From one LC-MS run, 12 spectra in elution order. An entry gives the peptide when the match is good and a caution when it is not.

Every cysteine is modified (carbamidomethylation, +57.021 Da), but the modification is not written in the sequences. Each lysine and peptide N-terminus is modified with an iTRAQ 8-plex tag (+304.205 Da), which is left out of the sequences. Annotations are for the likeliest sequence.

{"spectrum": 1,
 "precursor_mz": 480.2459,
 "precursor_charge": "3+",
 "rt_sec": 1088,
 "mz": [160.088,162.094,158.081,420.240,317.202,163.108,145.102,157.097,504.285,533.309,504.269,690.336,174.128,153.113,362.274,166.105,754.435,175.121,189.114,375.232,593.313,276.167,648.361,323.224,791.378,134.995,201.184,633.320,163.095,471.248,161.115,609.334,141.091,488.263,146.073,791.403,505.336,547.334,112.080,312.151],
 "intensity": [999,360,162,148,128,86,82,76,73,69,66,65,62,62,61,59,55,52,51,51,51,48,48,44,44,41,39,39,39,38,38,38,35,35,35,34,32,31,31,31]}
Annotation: 175.121 (y1), 276.167 (y2), 375.232 (y3), 420.240 (b1), 504.285 (y4), 505.336 (a2), 633.320 (y5), 648.361 (b3), 690.336 (y6), 791.378 (y7)
Interpretation: DLDTGEEVTR
Confidence in the match: 99%

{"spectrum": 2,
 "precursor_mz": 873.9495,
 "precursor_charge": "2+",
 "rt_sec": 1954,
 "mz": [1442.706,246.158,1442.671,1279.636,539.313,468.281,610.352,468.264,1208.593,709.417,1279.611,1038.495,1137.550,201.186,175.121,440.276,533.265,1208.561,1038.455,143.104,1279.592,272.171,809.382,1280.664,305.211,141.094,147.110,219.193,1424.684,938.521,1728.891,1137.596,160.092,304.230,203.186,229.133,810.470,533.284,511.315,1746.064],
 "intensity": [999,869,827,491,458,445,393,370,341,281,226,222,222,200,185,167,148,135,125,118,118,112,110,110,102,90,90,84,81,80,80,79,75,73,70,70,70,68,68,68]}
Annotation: 175.121 (y1), 229.133 (y2-NH3), 246.158 (y2), 440.276 (a1), 468.281 (b1), 511.315 (a2), 533.265 (y5), 539.313 (b2), 610.352 (b3), 709.417 (b4), 809.382 (y7), 810.470 (b5), 938.521 (b6), 1038.495 (y9), 1137.550 (y10), 1208.593 (y11), 1279.636 (y12)
Interpretation: YAAVTQFEATDAR
Confidence in the match: 99%

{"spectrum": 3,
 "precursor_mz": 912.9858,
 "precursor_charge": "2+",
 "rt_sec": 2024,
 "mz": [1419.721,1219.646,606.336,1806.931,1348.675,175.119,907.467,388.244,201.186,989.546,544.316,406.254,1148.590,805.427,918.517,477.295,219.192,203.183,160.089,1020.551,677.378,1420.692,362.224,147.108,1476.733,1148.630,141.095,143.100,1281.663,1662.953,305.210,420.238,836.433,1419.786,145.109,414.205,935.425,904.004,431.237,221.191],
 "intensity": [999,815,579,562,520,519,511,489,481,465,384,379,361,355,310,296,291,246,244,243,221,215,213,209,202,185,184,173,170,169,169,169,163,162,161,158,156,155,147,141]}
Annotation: 175.119 (y1), 305.210 (cleaved tag), 406.254 (b1), 414.205 (y4-NH3), 431.237 (y4), 477.295 (b2), 544.316 (y5), 606.336 (b3), 677.378 (b4), 805.427 (b5), 836.433 (y7), 907.467 (y8), 918.517 (b6), 989.546 (b7), 1020.551 (y9), 1148.590 (y10), 1219.646 (y11), 1281.663 (b9), 1348.675 (y12), 1419.721 (y13)
Interpretation: TAEAQLAYELQGAR
Confidence in the match: 99%

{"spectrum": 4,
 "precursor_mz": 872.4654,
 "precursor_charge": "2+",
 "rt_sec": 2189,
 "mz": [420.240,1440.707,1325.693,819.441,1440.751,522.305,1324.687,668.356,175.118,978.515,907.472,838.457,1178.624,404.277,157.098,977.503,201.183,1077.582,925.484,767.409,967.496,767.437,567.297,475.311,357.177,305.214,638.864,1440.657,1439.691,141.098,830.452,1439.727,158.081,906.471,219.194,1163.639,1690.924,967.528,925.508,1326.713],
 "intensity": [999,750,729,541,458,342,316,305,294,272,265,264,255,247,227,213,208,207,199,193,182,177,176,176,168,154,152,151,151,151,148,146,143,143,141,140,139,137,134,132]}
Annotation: 175.118 (y1), 305.214 (cleaved tag), 420.240 (b1), 522.305 (y4), 668.356 (b3), 767.437 (b4), 819.441 (y7), 838.457 (b5), 906.471 (y8), 907.472 (b6-H2O), 925.484 (b6), 977.503 (y9), 1324.687 (y12)
Interpretation: DFTVASPAEFVTR
Confidence in the match: 99%

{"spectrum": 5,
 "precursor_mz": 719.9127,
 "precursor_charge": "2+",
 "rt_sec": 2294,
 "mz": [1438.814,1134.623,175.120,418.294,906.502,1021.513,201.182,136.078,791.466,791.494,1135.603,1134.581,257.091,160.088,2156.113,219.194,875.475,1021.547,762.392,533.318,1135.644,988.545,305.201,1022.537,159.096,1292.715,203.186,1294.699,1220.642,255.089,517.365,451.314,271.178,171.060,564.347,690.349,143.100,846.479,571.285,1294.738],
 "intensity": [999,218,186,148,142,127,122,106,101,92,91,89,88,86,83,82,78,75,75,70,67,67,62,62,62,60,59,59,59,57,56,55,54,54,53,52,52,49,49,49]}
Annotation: 136.078 (immonium Y), 175.120 (y1), 271.178 (y2-NH3), 418.294 (b1), 533.318 (b2), 564.347 (y4), 762.392 (b4), 791.466 (y6), 875.475 (b5), 906.502 (y7), 988.545 (b6), 1021.547 (y8), 1134.581 (b7-NH3), 1438.814 (precursor)
Interpretation: LDDNLLYLR
Confidence in the match: 99%

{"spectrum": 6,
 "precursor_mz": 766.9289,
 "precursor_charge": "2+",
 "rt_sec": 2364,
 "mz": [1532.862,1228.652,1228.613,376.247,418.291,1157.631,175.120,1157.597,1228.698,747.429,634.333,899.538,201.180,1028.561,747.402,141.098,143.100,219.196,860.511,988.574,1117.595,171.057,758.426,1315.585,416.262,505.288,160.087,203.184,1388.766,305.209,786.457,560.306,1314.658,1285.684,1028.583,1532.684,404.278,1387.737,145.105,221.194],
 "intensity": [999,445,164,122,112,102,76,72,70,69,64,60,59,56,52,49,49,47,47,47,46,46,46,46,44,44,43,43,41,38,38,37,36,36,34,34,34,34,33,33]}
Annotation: 175.120 (y1), 376.247 (b1), 416.262 (y3), 505.288 (b2), 634.333 (b3), 747.429 (b4), 758.426 (precursor-NH3++), 786.457 (y6), 860.511 (b5), 899.538 (y7), 988.574 (b6), 1028.583 (y8), 1117.595 (b7), 1157.631 (y9), 1532.862 (precursor)
Interpretation: AEELIQEIQR
Confidence in the match: 99%

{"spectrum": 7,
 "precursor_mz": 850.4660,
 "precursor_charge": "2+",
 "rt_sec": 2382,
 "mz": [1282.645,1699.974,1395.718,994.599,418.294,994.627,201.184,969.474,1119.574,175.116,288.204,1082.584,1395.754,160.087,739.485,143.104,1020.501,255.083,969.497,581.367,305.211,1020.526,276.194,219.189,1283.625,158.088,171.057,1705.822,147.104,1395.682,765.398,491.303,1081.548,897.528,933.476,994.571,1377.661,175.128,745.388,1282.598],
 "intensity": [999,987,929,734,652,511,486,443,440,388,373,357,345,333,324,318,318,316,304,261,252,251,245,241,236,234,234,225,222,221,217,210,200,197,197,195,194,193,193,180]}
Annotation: 175.116 (y1), 288.204 (y2), 305.211 (cleaved tag), 418.294 (b1), 581.367 (b2), 745.388 (y7), 994.571 (b6-H2O), 1020.501 (y9), 1119.574 (y10), 1282.645 (y11), 1395.718 (b10-NH3)
Interpretation: IYVFQGEAAEIR
Confidence in the match: 99%

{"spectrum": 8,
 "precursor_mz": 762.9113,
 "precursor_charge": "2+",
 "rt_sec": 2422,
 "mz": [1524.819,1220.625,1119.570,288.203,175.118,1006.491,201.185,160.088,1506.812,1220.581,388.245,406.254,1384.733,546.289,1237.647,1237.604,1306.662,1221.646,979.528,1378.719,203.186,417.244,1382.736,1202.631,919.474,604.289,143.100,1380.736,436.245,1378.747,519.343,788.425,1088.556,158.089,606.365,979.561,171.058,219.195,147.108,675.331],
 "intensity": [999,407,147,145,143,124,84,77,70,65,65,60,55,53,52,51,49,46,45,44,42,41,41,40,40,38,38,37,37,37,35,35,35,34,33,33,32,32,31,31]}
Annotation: 175.118 (y1), 288.203 (y2), 406.254 (b1), 417.244 (y3), 519.343 (b2), 546.289 (y4), 606.365 (b3), 675.331 (y5), 788.425 (y6), 919.474 (y7), 979.528 (b6), 1006.491 (y8), 1119.570 (y9), 1237.647 (b8), 1524.819 (precursor)
Interpretation: TLSMIEEEIR
Confidence in the match: 99%

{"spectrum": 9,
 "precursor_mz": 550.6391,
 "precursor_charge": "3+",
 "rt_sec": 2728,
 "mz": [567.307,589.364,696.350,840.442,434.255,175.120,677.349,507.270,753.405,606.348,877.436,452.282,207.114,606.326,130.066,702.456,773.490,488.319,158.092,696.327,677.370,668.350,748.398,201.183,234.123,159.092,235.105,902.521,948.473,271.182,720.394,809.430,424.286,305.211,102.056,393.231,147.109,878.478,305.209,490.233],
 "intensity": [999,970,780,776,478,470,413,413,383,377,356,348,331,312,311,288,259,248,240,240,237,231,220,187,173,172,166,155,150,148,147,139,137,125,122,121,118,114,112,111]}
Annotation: 102.056 (immonium E), 158.092 (y1-NH3), 159.092 (immonium W), 175.120 (y1), 271.182 (y2-NH3), 305.211 (cleaved tag), 434.255 (b1), 488.319 (y4), 589.364 (y5), 677.349 (b3), 702.456 (y6), 720.394 (a4), 748.398 (b4), 773.490 (y7), 877.436 (b5), 902.521 (y8), 948.473 (b6)
Interpretation: EWGAEALTSLIR
Confidence in the match: 99%

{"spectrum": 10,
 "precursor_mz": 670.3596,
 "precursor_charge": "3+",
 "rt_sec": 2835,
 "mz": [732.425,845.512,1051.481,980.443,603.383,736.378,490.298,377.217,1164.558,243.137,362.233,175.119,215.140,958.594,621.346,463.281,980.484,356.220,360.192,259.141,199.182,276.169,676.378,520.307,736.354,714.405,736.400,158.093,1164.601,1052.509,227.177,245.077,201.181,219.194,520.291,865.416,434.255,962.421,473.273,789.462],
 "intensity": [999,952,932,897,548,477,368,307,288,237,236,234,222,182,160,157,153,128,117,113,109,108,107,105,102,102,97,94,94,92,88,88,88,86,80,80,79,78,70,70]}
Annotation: 158.093 (y1-NH3), 175.119 (y1), 199.182 (int. LI-CO), 215.140 (int. LT), 227.177 (int. LI), 245.077 (int. DE), 259.141 (y2-NH3), 276.169 (y2), 356.220 (int. LIE), 360.192 (y3-NH3), 362.233 (b1), 377.217 (y3), 463.281 (b2), 473.273 (y4-NH3), 490.298 (y4), 520.307 (b3), 603.383 (y5), 621.346 (b4), 714.405 (y6-H2O), 732.425 (y6), 736.378 (b5), 845.512 (y7), 865.416 (b6), 958.594 (y8), 962.421 (b7-H2O), 980.443 (b7), 1051.481 (b8), 1164.558 (b9)
Interpretation: GTGTDEDALIEILTTR
Confidence in the match: 99%

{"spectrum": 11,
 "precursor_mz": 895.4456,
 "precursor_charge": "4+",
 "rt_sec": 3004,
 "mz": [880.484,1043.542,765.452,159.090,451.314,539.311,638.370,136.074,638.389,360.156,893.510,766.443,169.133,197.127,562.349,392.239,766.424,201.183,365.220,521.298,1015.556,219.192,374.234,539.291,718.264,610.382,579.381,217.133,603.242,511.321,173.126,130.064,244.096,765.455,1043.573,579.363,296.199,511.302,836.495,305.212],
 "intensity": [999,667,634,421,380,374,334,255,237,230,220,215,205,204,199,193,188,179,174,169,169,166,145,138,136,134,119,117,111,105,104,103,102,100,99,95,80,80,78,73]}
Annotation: 136.074 (immonium Y), 159.090 (immonium W), 169.133 (int. PV-CO), 197.127 (int. PV), 305.212 (cleaved tag), 360.156 (int. DPF), 392.239 (b1), 451.314 (y1), 511.321 (a2), 521.298 (b2-H2O), 539.311 (b2), 562.349 (y2-NH3), 579.381 (y2), 603.242 (int. PFDQD), 610.382 (a3), 638.389 (b3), 718.264 (int. PFDQDD), 765.455 (y3), 766.443 (b4), 836.495 (y4), 880.484 (b5), 893.510 (y5), 1015.556 (a6), 1043.542 (b6)
Interpretation: SFVQNYPVVSIEDPFDQDDWGAWQK
Confidence in the match: 90%

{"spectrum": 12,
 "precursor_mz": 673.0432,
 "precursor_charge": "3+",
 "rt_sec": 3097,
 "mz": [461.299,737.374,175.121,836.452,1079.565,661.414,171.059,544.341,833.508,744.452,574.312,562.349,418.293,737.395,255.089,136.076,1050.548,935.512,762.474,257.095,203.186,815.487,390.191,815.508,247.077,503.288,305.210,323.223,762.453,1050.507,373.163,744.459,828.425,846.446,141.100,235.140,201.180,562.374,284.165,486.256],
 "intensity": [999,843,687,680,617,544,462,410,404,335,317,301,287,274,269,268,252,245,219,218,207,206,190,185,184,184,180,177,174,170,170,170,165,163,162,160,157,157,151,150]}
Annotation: 175.121 (y1), 305.210 (cleaved tag), 418.293 (b1), 828.425 (y7-H2O), 846.446 (y7)
Interpretation: LATPELLEMAQVLER
Confidence in the match: 60%

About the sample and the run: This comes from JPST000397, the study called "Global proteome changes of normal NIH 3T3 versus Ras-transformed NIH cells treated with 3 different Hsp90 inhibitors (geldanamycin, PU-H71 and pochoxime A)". This one is from Mus musculus. Experimental condition: material: cultured fibroblast cells; time: 24 h treatment; medium: DMEM with 10% fetal bovine serum; mixed in run: normal NIH-3T3 and Ras-transformed NIH-3T3 cells treated with vehicle (DMSO), geldanamycin, PU-H71 or pochoxime A. Protease for the digest: trypsin. The spectra were recorded on TripleTOF 5600.